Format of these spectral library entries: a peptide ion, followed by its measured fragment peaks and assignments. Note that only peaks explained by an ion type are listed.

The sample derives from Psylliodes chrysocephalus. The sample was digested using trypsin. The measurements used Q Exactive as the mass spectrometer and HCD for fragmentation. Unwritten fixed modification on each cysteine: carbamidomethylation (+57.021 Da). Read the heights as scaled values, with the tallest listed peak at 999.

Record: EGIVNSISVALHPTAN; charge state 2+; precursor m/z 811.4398
187.07 508 b2
272.16 180 a3
282.15 181 b3-H2O
283.14 98 int. VNS-H2O
300.16 999 b3
301.15 148 int. VNS
371.23 179 a4
381.22 147 b4-H2O
399.22 134 b4
402.20 583 y4
496.24 88 b5-NH3
521.25 154 y5-H2O
539.26 317 y5
582.29 166 b6-H2O
603.31 123 y12-H2O++
652.35 135 y6
723.38 354 y7
822.45 431 y8
909.48 861 y9
1022.56 353 y10
1109.60 304 y11
1206.61 118 y12-NH3
1223.64 475 y12
1322.72 170 y13
Est. probability: 0.90

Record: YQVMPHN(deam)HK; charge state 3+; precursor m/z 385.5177
84.05 24 immonium Q-NH3
84.08 87 immonium K-NH3
104.05 62 immonium M
110.07 72 immonium H
129.10 175 y1-H2O
130.09 60 y1-NH3
136.08 999 immonium Y
147.11 90 y1
203.12 125 int. VM-CO
207.13 19 int. PH-CO
231.12 20 int. VM
235.12 25 int. PH
266.16 58 y2-H2O
275.10 21 b2-NH3
284.17 96 y2
292.13 77 b2
317.16 167 y5++
350.15 23 int. PHN(deam)
382.68 22 y6++
399.20 25 y3
487.73 27 y8-NH3++
536.26 19 y4
633.31 107 y5
Est. probability: 0.99

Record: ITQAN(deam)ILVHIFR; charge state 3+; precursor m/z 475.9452
101.07 205 immonium Q
110.07 145 immonium H
120.08 349 immonium F
175.12 296 y1
187.14 999 a2
197.13 372 b2-H2O
215.14 486 b2
278.15 71 y4-NH3++
286.67 227 y4++
300.16 108 int. AN(deam)I
315.13 64 int. QAN(deam)
322.19 180 y2
336.20 86 y5++
392.75 173 y6++
416.18 70 int. TQAN(deam)
435.27 252 y3
449.29 106 y7++
506.80 102 y8++
542.32 242 y9++
572.33 668 y4
597.84 372 y10-NH3++
606.35 41 y10++
656.87 109 y11++
671.40 567 y5
784.48 441 y6
897.56 137 y7
1012.60 224 y8
1083.64 272 y9
Est. probability: 0.99

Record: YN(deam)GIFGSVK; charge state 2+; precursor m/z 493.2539
72.08 130 immonium V
84.08 39 immonium K-NH3
86.10 293 immonium L/I
120.08 291 immonium F
129.10 115 y1-H2O
130.09 38 y1-NH3
136.08 999 immonium Y
143.12 110 int. GI-CO
147.11 102 y1
171.11 32 int. GI
205.10 17 int. FG
233.16 79 int. IF-CO
246.18 23 y2
261.16 64 int. IF
279.10 41 b2
286.14 20 int. N(deam)GI
333.21 20 y3
336.12 20 b3
390.24 87 y4
403.20 35 y8-NH3++
537.30 174 y5
650.39 26 y6
707.41 62 y7
804.43 20 y8-H2O
822.44 225 y8
Est. probability: 0.99

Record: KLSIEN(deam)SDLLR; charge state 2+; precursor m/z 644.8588
101.11 97 a1
175.12 482 y1
224.18 123 b2-H2O
225.16 104 b2-NH3
242.19 258 b2
288.20 102 y2
329.22 81 b3
401.29 368 y3
603.35 724 y5
686.38 88 b6
718.37 472 y6
847.42 432 y7
960.50 196 y8
1047.53 999 y9
1160.61 363 y10
Est. probability: 0.99